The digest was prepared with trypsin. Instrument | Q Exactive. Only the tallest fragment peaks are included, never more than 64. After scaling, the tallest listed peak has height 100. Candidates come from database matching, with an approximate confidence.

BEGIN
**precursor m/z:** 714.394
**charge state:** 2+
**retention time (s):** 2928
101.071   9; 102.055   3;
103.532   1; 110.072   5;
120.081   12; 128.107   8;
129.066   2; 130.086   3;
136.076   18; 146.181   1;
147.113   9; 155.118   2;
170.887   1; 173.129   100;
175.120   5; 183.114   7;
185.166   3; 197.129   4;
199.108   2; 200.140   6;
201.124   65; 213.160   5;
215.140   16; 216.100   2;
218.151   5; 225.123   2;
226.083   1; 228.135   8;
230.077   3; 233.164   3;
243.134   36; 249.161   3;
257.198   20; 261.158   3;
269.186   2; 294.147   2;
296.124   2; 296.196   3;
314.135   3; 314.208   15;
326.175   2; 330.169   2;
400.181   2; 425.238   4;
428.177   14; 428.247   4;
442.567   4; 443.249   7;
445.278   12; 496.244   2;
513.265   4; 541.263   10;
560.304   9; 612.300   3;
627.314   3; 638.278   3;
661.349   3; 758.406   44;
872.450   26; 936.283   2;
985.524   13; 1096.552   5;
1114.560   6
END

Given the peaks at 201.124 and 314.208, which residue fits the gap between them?
They sit 113.084 apart, and that matches leucine or isoleucine (L/I) (residue mass 113.084).

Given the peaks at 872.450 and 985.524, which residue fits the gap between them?
The observed gap, 113.074, agrees with the residue mass of leucine or isoleucine (L/I), 113.084.

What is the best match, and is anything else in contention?
TVLEINPTDNLAK [confident]

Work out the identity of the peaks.
ion	m/z
y1 +K	147.113
y2 +A	218.151
y4 +NL	445.278
y5 +D	560.304
y6 +T	661.349
y7 +P	758.406
y8 +N	872.450
y9 +I	985.524
b2 +TV	201.124
b3 +L	314.208
b4 +E	443.249
y1-NH3	130.086
y2-H2O	200.140
y4-NH3	428.247
y10-H2O	1096.552
b2-H2O	183.114
b3-H2O	296.196
b4-H2O	425.238
a2	173.129
int(VL-CO)	185.166
int(PT)	199.108
int(VL)	213.160
int(LE-CO)	215.140
int(LE-H2O)	225.123
int(IN)	228.135
int(DN)	230.077
int(LE)	243.134
int(PTD-H2O)	296.124
int(PTD)	314.135
int(NPTD)	428.177
int(PTDNL)	541.263
int(PTDNLA)	612.300
immonium E	102.055

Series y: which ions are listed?
y1, y2, y4, y5, y6, y7, y8 and y9.

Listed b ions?
b2, b3 and b4.

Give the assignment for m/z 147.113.
m/z 147.113 is identified as y1, representing the last residue (K), charge 1+.

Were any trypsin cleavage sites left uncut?
Missed sites: 0.